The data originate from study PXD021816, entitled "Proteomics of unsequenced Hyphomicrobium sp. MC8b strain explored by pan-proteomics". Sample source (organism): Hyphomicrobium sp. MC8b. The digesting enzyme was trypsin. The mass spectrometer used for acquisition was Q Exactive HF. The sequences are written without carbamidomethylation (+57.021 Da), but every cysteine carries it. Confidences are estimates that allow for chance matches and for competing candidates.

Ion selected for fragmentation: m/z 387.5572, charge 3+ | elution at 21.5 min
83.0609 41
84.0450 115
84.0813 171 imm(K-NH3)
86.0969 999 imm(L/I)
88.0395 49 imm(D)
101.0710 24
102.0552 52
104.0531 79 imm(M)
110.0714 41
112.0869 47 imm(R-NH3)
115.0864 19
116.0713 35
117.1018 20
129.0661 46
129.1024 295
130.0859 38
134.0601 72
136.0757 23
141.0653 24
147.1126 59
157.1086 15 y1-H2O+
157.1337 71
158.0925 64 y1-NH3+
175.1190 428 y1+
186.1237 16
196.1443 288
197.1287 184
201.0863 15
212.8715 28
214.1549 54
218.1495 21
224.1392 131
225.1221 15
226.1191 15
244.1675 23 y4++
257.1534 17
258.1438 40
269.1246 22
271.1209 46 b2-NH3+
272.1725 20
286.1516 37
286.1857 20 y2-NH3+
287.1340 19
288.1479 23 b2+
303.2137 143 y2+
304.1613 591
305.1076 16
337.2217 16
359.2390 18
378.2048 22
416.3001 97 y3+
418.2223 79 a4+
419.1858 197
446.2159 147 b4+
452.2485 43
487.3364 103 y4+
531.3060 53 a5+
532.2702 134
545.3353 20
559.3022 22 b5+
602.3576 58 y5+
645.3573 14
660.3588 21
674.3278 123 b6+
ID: MRASIDALKR
Match confidence: toss-up
Not ruled out: MRASLDALKR [toss-up]
Precursor neutral mass: 1159.650 Da